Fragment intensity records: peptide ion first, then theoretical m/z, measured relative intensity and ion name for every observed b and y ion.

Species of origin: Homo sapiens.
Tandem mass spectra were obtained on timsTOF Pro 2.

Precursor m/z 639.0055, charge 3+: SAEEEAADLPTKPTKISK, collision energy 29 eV
* 288.119 | 38 <b3>
* 417.162 | 23 <b4>
* 546.204 | 36 <b5>
* 556.856 | 31 <y10++>
* 614.369 | 26 <y11++>
* 617.241 | 27 <b6>
* 649.888 | 31 <y12++>
* 673.424 | 25 <y6>
* 685.406 | 58 <y13++>
* 688.278 | 17 <b7>
* 749.927 | 62 <y14++>
* 801.519 | 18 <y7>
* 803.305 | 22 <b8>
* 814.449 | 60 <y15++>
* 878.970 | 100 <y16++>
* 884.952 | 17 <b17++>
* 902.567 | 10 <y8>
* 914.489 | 21 <y17++>
* 916.389 | 9 <b9>
* 999.620 | 17 <y9>
* 1112.704 | 12 <y10>
* 1227.731 | 33 <y11>

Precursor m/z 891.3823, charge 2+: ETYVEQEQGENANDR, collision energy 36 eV
* 290.146 | 72 <y2>
* 394.161 | 89 <b3>
* 404.189 | 65 <y3>
* 475.226 | 81 <y4>
* 493.229 | 54 <b4>
* 589.269 | 78 <y5>
* 622.272 | 71 <b5>
* 718.311 | 62 <y6>
* 750.330 | 56 <b6>
* 775.333 | 54 <y7>
* 879.373 | 33 <b7>
* 903.391 | 52 <y8>
* 1007.432 | 12 <b8>
* 1032.434 | 100 <y9>
* 1064.453 | 34 <b9>
* 1160.493 | 71 <y10>
* 1289.535 | 12 <y11>
* 1307.539 | 12 <b11>
* 1378.576 | 44 <b12>
* 1388.604 | 25 <y12>

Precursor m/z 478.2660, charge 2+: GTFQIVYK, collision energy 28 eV
* 310.176 | 96 <y2>
* 409.245 | 31 <y3>
* 522.329 | 25 <y4>
* 547.287 | 35 <b5>
* 646.356 | 31 <b6>
* 650.387 | 100 <y5>
* 797.456 | 79 <y6>
* 809.419 | 31 <b7>

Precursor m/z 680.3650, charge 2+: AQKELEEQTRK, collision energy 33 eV
* 457.241 | 75 <b4>
* 532.320 | 54 <y4>
* 570.325 | 35 <b5>
* 661.363 | 44 <y5>
* 699.367 | 17 <b6>
* 790.405 | 9 <y6>
* 828.410 | 40 <b7>
* 903.489 | 100 <y7>
* 1032.532 | 93 <y8>
* 1160.627 | 48 <y9>

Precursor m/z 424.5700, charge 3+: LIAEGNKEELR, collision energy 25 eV
* 288.203 | 15 <y2>
* 298.213 | 5 <b3>
* 337.695 | 23 <y5++>
* 417.246 | 12 <y3>
* 423.227 | 15 <y7++>
* 487.749 | 22 <y8++>
* 523.267 | 100 <y9++>
* 546.288 | 17 <y4>
* 579.809 | 28 <y10++>
* 674.383 | 16 <y5>
* 788.426 | 21 <y6>
* 845.448 | 26 <y7>
* 974.490 | 20 <y8>
* 1045.527 | 14 <y9>

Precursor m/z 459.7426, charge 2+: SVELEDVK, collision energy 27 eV
* 246.181 | 15 <y2>
* 316.150 | 7 <b3>
* 361.208 | 9 <y3>
* 429.234 | 9 <b4>
* 490.251 | 7 <y4>
* 558.277 | 6 <b5>
* 603.335 | 26 <y5>
* 673.304 | 4 <b6>
* 732.377 | 100 <y6>
* 831.446 | 6 <y7>

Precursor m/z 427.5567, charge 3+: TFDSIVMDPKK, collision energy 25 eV
* 244.147 | 100 <y4++>
* 275.208 | 42 <y2>
* 364.150 | 41 <b3>
* 372.261 | 36 <y3>
* 415.744 | 62 <y7++>
* 451.182 | 31 <b4>
* 487.287 | 30 <y4>
* 564.266 | 36 <b5>
* 590.308 | 54 <y10++>
* 618.328 | 90 <y5>
* 717.396 | 86 <y6>
* 830.480 | 55 <y7>
* 917.512 | 38 <y8>

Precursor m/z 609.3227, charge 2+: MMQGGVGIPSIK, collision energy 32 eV
* 391.147 | 26 <b3>
* 444.282 | 62 <y4>
* 448.168 | 4 <b4>
* 505.190 | 16 <b5>
* 557.366 | 9 <y5>
* 604.258 | 25 <b6>
* 614.387 | 20 <y6>
* 661.280 | 22 <b7>
* 713.456 | 18 <y7>
* 770.477 | 19 <y8>
* 774.364 | 14 <b8>
* 827.499 | 100 <y9>
* 871.416 | 5 <b9>
* 955.557 | 33 <y10>
* 958.448 | 19 <b10>
* 1086.598 | 14 <y11>

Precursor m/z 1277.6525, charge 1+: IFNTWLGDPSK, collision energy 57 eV
* 331.198 | 55 <y3>
* 503.246 | 61 <y5>
* 616.330 | 58 <y6>
* 662.330 | 54 <b5>
* 775.414 | 70 <b6>
* 802.409 | 40 <y7>
* 903.457 | 62 <y8>
* 947.462 | 56 <b8>
* 1131.547 | 100 <b10>

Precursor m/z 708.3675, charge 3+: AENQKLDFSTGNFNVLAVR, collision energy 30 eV
* 345.224 | 30 <y3>
* 400.201 | 46 <b7++>
* 443.188 | 34 <b4>
* 458.309 | 26 <y4>
* 466.769 | 50 <y8++>
* 517.251 | 59 <b9++>
* 545.804 | 31 <y10++>
* 557.377 | 24 <y5>
* 567.775 | 39 <b10++>
* 653.307 | 53 <b12++>
* 662.854 | 100 <y12++>
* 671.420 | 62 <y6>
* 684.367 | 26 <b6>
* 726.841 | 57 <b13++>
* 776.910 | 35 <y14++>
* 799.394 | 46 <b7>
* 818.488 | 14 <y7>
* 833.397 | 32 <b15++>
* 840.957 | 68 <y15++>
* 889.939 | 37 <b16++>
* 904.986 | 40 <y16++>
* 932.531 | 42 <y8>
* 946.463 | 43 <b8>
* 962.008 | 17 <y17++>
* 989.553 | 34 <y9>
* 1033.495 | 8 <b9>
* 1090.600 | 27 <y10>
* 1177.632 | 16 <y11>
* 1305.607 | 8 <b12>

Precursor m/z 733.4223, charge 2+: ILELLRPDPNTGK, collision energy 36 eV
* 305.182 | 24 <y3>
* 356.218 | 18 <b3>
* 419.225 | 12 <y4>
* 469.302 | 4 <b4>
* 516.278 | 100 <y5>
* 582.386 | 24 <b5>
* 631.305 | 17 <y6>
* 728.357 | 23 <y7>
* 738.487 | 20 <b6>
* 884.458 | 18 <y8>
* 950.567 | 24 <b8>
* 997.543 | 27 <y9>
* 1110.627 | 18 <y10>
* 1161.663 | 4 <b10>
* 1239.669 | 18 <y11>
* 1262.710 | 19 <b11>
* 1319.732 | 19 <b12>